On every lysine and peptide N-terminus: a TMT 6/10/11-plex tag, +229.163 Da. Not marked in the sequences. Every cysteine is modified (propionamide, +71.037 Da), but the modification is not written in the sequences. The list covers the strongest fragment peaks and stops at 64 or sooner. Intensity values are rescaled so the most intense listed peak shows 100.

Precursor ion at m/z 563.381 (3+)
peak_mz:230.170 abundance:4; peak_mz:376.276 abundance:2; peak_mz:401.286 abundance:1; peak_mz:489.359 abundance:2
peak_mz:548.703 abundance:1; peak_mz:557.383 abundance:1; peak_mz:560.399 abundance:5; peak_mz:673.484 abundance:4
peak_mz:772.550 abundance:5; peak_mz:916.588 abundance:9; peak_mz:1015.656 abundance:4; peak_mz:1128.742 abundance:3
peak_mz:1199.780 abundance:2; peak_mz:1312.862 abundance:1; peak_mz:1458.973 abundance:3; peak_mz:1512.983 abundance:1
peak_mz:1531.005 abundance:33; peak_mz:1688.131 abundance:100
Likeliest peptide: TLKDVIALK
How sure: 99%
Other contenders: n/a
Modified residues: only the fixed ones | Formula: C70[13C]12H145N14[15N]3O19 | Explained intensity: 79% | Bond coverage: 6 of 8 | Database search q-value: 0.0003 | Source protein: Contactin-associated protein-like 2 (Cntnap2, Q9CPW0) | Location: 207-215 | Protein's organism: Mus musculus | Residues whose order the peaks leave open: T1-K3
Peak assignments: {"intact tag": 230.170, "y1": 376.276, "b3++": 401.286, "y2": 489.359, "p-H2O+++": 557.383, "y3": 560.399, "y4": 673.484, "y5": 772.550, "b4": 916.588, "b5": 1015.656, "b6": 1128.742, "b7": 1199.780, "b8": 1312.862, "p": 1688.131}

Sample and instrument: Species of origin: Mus musculus. Sample conditions: material: brain myelin; mixed conditions: wild type and FA2H knockout at 6, 13 and 17 months. Proteolytic enzyme: trypsin. MS instrument: LTQ Orbitrap Velos. Peaks come from MaxQuant's processed lists, in which most multiply charged fragments are given as 1+.